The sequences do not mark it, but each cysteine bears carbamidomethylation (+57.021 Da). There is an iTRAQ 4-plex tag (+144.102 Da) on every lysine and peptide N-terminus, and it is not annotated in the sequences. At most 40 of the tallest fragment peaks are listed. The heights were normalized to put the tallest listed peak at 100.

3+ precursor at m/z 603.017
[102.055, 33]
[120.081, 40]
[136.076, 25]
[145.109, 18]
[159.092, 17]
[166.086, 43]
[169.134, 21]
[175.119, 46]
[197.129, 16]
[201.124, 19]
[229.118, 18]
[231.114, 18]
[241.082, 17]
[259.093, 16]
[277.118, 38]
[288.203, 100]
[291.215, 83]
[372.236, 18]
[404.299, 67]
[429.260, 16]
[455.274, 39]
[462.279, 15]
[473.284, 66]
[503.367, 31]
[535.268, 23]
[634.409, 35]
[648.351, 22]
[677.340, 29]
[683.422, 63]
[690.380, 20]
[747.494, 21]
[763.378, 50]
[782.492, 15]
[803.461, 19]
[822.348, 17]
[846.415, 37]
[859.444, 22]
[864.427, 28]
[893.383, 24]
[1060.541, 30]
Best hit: TMTGLDTPVLMVIK, near certain
Intensity explained: 35%
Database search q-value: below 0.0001
Protein: Oxidation resistance protein 1 (Oxr1, Q4KMM3)
Location: 747-760
Organism: Mus musculus
Precursor neutral mass: 1806.029 Da
Order taken from the database: T1-G4, P8-V9
Interpreted peaks:
y1 +K 291.215
y2 +I 404.299
y3 +V 503.367
y4 +M 634.409
y5 +L 747.494
b4 535.268
b5 +L 648.351
b6 +D 763.378
b7 +T 864.427
b9 +PV 1060.541
b7-H2O 846.415
whole tag 145.109

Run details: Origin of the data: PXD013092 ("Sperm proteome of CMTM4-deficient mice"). Origin (species): Mus musculus. Conditions of this sample: material: sperm; itraq mix: Cmtm4 knockout and wild type. Protein cleavage by trypsin. The instrument was Q Exactive.